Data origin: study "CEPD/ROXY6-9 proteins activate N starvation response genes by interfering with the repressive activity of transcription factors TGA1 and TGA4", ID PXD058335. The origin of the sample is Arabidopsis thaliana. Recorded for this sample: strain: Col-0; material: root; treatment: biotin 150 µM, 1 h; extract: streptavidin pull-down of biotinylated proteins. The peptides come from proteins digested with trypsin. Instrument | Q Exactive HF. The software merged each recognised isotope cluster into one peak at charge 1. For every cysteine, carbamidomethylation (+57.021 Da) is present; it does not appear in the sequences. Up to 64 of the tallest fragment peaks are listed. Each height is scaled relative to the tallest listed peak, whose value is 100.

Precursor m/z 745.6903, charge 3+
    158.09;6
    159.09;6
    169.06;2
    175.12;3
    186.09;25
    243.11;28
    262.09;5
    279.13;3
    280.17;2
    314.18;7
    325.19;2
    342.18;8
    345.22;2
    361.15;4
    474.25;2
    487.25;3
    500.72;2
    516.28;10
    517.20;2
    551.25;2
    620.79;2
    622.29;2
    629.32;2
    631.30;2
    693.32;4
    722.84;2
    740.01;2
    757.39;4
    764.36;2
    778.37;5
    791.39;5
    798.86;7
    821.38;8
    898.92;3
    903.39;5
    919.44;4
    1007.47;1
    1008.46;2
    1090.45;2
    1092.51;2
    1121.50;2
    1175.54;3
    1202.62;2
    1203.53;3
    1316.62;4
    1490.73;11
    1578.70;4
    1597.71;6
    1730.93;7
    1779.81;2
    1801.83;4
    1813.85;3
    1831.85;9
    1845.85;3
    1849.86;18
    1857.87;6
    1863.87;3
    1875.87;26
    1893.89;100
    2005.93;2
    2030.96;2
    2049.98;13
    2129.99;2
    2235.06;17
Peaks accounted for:
158.09 a2
169.06 b2-NH3
175.12 y1
186.09 b2
243.11 b3
314.18 a4
325.19 internal AGVP
342.18 b4
345.22 y3
740.01 precursor-NH3³⁺
791.39 y7
798.86 y15²⁺
898.92 y17²⁺
919.44 y8
1090.45 b12
1175.54 a13
1203.53 b13
1316.62 b14
1578.70 y15-H2O
1779.81 y17-NH3
1875.87 y18-H2O
1893.89 y18
2049.98 y20
2235.06 precursor
Rank 1: NAGVPTVPGSDGLLQSTEEAVR plus a calcium ion in place of two protons (+37.947 Da), site not determined (90%)